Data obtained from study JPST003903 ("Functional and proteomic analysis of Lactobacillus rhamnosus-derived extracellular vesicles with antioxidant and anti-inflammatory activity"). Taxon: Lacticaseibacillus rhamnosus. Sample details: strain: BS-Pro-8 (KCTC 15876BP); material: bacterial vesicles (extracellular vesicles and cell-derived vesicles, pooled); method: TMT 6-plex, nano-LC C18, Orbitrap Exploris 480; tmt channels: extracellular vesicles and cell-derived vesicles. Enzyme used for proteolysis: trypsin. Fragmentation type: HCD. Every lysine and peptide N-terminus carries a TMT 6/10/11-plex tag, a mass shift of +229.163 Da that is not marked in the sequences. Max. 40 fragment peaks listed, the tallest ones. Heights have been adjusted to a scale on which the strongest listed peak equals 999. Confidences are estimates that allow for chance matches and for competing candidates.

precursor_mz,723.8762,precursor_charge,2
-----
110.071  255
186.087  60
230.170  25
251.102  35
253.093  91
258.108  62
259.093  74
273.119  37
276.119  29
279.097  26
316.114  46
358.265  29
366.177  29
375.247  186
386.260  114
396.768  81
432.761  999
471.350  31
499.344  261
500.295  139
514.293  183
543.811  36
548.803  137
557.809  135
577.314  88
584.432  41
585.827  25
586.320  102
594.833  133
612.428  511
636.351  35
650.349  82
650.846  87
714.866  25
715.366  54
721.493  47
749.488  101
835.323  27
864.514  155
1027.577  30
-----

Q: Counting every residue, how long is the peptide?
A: Number of residues: 11.

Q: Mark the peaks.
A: 276.119 -> y2 +QE, 835.323 -> y7, 386.260 -> b2 +GV, 499.344 -> b3 +I, 612.428 -> b4 +L, 749.488 -> b5 +H, 375.247 -> b5^2, 864.514 -> b6 +D, 432.761 -> b6^2, 1027.577 -> b7 +Y, 514.293 -> b7^2, 557.809 -> b8^2 +S, 586.320 -> b9^2 +G, 650.349 -> b10^2 +Q, 258.108 -> y2-18, 259.093 -> y2-17, 316.114 -> y3-17, 548.803 -> b8-18^2, 577.314 -> b9-18^2, 358.265 -> a2, 471.350 -> a3, 584.432 -> a4, 721.493 -> a5, 714.866 -> precursor-18^2, 715.366 -> precursor-17^2, 186.087 -> int. GQ, 251.102 -> int. YS, 253.093 -> int. HD, 273.119 -> int. SGQ, 279.097 -> int. DY, 366.177 -> int. LHD, 110.071 -> imm H, 230.170 -> tag ion, 650.846 -> b10^2 isotope

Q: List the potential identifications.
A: GVILHDYSGQE
Certainty: 0.99
Other candidates: none